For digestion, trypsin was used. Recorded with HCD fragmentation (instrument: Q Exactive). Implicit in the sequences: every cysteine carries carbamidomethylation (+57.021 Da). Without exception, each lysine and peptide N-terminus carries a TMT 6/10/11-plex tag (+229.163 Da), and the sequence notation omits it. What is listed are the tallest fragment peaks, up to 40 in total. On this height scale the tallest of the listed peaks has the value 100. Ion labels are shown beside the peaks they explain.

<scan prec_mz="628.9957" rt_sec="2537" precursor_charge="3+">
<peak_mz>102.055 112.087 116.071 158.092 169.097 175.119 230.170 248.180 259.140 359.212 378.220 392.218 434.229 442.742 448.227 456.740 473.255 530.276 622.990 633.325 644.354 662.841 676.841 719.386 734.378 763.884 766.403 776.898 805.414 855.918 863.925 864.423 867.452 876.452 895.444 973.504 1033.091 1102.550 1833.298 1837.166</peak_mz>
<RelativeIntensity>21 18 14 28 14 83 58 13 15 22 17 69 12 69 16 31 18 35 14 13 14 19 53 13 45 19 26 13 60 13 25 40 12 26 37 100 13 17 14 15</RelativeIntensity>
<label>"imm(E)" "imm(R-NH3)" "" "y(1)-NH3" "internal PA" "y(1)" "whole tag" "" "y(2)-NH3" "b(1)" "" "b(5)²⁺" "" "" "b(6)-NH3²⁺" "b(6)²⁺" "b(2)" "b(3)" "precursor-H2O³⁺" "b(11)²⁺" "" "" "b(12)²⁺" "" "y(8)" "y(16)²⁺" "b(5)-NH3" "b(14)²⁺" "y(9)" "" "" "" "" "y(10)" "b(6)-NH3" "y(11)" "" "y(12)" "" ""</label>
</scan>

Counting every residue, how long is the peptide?
The peptide has 17 residues.

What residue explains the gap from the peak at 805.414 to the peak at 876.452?
Gap: 71.038 | Match: alanine (A) | Residue mass: 71.037

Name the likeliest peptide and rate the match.
ENGPREPAAGGSLSGTR 0.99

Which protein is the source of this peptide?
TBC1 domain family member 10A (Tbc1d10a, P58802), residues 7 to 23.

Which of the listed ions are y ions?
y1, y8, y9, y10, y11, y12 and y16.